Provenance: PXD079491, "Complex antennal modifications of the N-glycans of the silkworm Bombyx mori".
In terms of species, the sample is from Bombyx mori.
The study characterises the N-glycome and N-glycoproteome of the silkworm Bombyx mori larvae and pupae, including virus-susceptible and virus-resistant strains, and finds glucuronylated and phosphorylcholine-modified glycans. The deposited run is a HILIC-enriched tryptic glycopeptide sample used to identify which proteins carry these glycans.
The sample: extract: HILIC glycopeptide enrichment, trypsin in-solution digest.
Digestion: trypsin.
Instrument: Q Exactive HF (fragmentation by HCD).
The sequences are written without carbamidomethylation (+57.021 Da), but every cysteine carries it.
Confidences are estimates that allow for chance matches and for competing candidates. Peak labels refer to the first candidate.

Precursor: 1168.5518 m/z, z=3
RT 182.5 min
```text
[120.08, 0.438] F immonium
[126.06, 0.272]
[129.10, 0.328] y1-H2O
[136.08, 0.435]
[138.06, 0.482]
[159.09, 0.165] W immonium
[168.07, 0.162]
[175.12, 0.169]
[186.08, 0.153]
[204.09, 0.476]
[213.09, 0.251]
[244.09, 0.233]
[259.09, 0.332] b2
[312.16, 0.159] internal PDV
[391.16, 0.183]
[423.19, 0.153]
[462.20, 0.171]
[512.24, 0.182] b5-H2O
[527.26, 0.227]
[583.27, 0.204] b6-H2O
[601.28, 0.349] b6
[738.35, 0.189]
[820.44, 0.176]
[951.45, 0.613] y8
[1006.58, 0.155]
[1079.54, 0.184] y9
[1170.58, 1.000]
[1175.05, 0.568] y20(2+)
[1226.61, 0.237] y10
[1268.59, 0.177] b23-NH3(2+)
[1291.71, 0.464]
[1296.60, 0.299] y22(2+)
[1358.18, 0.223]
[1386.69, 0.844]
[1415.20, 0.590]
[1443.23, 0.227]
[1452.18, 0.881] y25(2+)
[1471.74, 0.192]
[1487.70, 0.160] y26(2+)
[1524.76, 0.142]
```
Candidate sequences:
#1 EELSAAPDVGWPDCFNSGVFVFKPSNETFEK | very likely, 90%
Modifications: only the fixed ones; Formula: C159H227N37O51S; Mass error: +8.8 ppm; Matched intensity: 41%; Backbone bonds with an ion: 8 of 30; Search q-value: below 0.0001; Order taken from the database: L3-A5, P7-V9, G10-W11, P12-V21, P24-K31